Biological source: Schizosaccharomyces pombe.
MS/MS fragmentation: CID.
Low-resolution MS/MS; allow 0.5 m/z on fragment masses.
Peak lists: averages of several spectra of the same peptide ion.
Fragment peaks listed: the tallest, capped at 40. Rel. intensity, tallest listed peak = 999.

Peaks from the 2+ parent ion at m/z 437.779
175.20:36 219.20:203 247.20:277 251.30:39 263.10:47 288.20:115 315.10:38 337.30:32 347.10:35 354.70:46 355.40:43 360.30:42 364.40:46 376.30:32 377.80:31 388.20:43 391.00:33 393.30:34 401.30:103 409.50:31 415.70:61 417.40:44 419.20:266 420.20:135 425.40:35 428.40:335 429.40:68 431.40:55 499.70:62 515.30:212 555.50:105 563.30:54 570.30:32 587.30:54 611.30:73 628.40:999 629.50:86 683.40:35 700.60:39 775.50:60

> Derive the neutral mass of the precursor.
That works out to 873.543 Da: (m/z − 1.00728) × 2.

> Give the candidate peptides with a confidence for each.
VFLNIIR [very strong, 99%]

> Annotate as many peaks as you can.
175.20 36 y1
219.20 203 a2
247.20 277 b2
251.30 39 ?
263.10 47 ?
288.20 115 y2
315.10 38 ?
337.30 32 ?
347.10 35 ?
354.70 46 ?
355.40 43 ?
360.30 42 b3
364.40 46 ?
376.30 32 ?
377.80 31 ?
388.20 43 y6++
391.00 33 ?
393.30 34 ?
401.30 103 y3
409.50 31 ?
415.70 61 ?
417.40 44 ?
419.20 266 ?
420.20 135 ?
425.40 35 ?
428.40 335 precursor-H2O++
429.40 68 ?
431.40 55 ?
499.70 62 ?
515.30 212 y4
555.50 105 ?
563.30 54 ?
570.30 32 b5-NH3
587.30 54 b5
611.30 73 y5-NH3
628.40 999 y5
629.50 86 y5 13C
683.40 35 b6-NH3
700.60 39 ?
775.50 60 y6

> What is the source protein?
Lysophospholipase NTE1 (nte1, Q9USJ4), residues 958 to 964.

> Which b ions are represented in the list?
b2, b3 and b5.